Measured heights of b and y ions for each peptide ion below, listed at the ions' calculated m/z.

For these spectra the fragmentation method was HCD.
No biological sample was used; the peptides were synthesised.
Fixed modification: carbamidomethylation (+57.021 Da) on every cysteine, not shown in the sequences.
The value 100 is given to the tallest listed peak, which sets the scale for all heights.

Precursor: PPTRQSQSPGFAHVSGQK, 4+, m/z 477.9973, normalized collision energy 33
147.113   45 y1;
195.113   5 b2;
275.171   6 y2;
328.180   31 y6++;
332.193   14 y3;
334.180   4 b6++;
343.182   4 y10+++;
363.698   10 y7++;
372.193   4 y11+++;
398.209   14 b7++;
419.225   80 y4;
437.233   6 y8++;
441.725   29 b8++;
452.262   2 b4;
464.565   29 b13+++;
465.743   8 y9++;
497.588   8 b14+++;
514.270   55 y10++;
518.293   67 y5;
518.762   44 b10++;
526.599   8 b15+++;
545.606   16 b16+++;
557.786   10 y11++;
572.292   10 y16+++;
588.292   6 b17+++;
592.296   40 b11++;
604.643   100 y17+++;
627.815   66 b12++;
655.352   40 y6;
667.352   4 b6;
696.344   28 b13++;
726.389   25 y7;
729.360   3 y14++;
795.411   11 b7;
807.411   3 y15++;
857.935   3 y16++;
873.458   11 y8;
882.443   14 b8;
930.479   21 y9;
1027.532   29 y10;
1036.517   5 b10;
1114.564   4 y11;
1254.623   5 b12

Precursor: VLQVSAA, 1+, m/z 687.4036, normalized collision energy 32
161.092   4 y2;
213.160   26 b2;
248.124   4 y3;
341.218   100 b3;
347.193   3 y4;
440.287   10 b4;
475.251   4 y5;
527.319   3 b5;
598.356   2 b6

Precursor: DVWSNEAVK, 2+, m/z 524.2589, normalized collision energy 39
147.113   41 y1;
215.103   24 b2;
246.181   28 y2;
317.218   31 y3;
446.261   17 y4;
560.304   21 y5;
647.336   100 y6;
833.415   66 y7

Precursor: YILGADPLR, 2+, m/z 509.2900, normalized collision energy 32
175.119   7 y1;
277.155   26 b2;
371.216   2 y7++;
385.256   65 y3;
500.283   5 y4;
571.320   8 y5;
628.341   53 y6;
741.425   100 y7;
854.509   5 y8

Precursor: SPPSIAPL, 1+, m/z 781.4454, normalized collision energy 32
185.092   40 b2;
229.155   26 y2;
282.145   26 b3;
300.192   8 y3;
369.177   23 b4;
482.261   26 b5;
553.298   100 b6;
650.351   6 b7;
694.413   20 y7

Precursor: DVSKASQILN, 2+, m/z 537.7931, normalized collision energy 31
133.061   100 y1;
215.103   19 b2;
246.145   41 y2;
358.682   4 b7++;
415.224   4 b8++;
430.230   4 b4;
501.267   9 b5;
588.299   6 b6;
716.357   73 b7;
829.441   68 b8;
860.484   16 y8;
942.525   11 b9

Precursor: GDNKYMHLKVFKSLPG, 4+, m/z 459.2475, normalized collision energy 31
173.056   9 b2;
173.092   100 y2;
251.155   3 y5++;
286.176   2 y3;
287.099   1 b3;
375.897   1 y10+++;
415.194   4 b4;
423.682   14 b7++;
438.271   2 y8++;
480.224   5 b8++;
487.927   11 b12+++;
494.813   1 y9++;
501.303   4 y5;
516.630   3 y13+++;
516.938   11 b13+++;
544.271   7 b9++;
554.645   35 y14+++;
563.343   5 y10++;
578.257   7 b5;
592.987   1 y15+++;
593.805   6 b10++;
648.372   6 y6;
667.340   5 b11++;
709.297   6 b6;
731.387   11 b12++;
774.903   8 b13++;
846.356   6 b7;
875.535   1 y8;
959.440   3 b8;
1333.672   1 b11

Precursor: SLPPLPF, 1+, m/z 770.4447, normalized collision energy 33
201.123   3 b2;
263.139   23 y2;
298.176   5 b3;
376.223   2 y3;
395.229   6 b4;
473.276   3 y4;
508.313   3 b5;
570.329   100 y5

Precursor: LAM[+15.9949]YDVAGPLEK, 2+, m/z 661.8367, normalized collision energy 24
147.113   8 y1;
185.128   19 b2;
276.155   8 y2;
332.164   34 b3;
389.239   1 y3;
486.292   13 y4;
495.227   8 b4;
543.314   49 y5;
569.776   100 y10++;
605.295   30 y11++;
610.254   12 b5;
614.351   58 y6;
709.323   14 b6;
713.419   28 y7;
780.360   13 b7;
828.446   47 y8;
837.381   5 b8;
991.509   79 y9;
1047.518   3 b10;
1138.545   26 y10;
1176.561   4 b11;
1209.582   7 y11

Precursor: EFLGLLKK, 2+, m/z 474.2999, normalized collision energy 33
147.113   22 y1;
275.208   32 y2;
277.118   22 b2;
279.702   4 y5++;
336.244   15 y6++;
388.292   23 y3;
390.202   1 b3;
409.779   6 y7++;
447.224   1 b4;
501.376   12 y4;
558.397   100 y5;
560.308   2 b5;
671.481   59 y6;
801.487   2 b7;
818.550   5 y7

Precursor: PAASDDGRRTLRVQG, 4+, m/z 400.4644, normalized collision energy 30
169.097   5 b2;
240.134   3 b3;
329.205   2 y8+++;
348.212   47 y9+++;
386.555   22 y10+++;
424.897   1 y11+++;
442.193   2 b5;
453.908   4 y12+++;
477.587   39 y13+++;
501.266   100 y14+++;
521.815   3 y9++;
557.220   3 b6;
673.399   2 y6;
680.358   2 y12++

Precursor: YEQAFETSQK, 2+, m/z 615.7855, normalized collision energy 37
147.113   30 y1;
275.171   30 y2;
293.113   67 b2;
362.203   74 y3;
421.172   26 b3;
463.251   100 y4;
492.209   7 b4;
592.294   63 y5;
739.362   81 y6;
810.399   81 y7;
938.458   30 y8;
1067.500   15 y9

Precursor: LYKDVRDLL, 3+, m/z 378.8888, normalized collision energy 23
132.102   25 y1;
245.186   2 y2;
277.155   10 b2;
388.227   4 b6++;
429.756   24 y7++;
445.740   80 b7++;
502.282   57 b8++;
511.287   100 y8++;
516.314   4 y4;
520.277   4 b4;
615.382   5 y5;
730.409   23 y6;
858.504   1 y7;
890.473   10 b7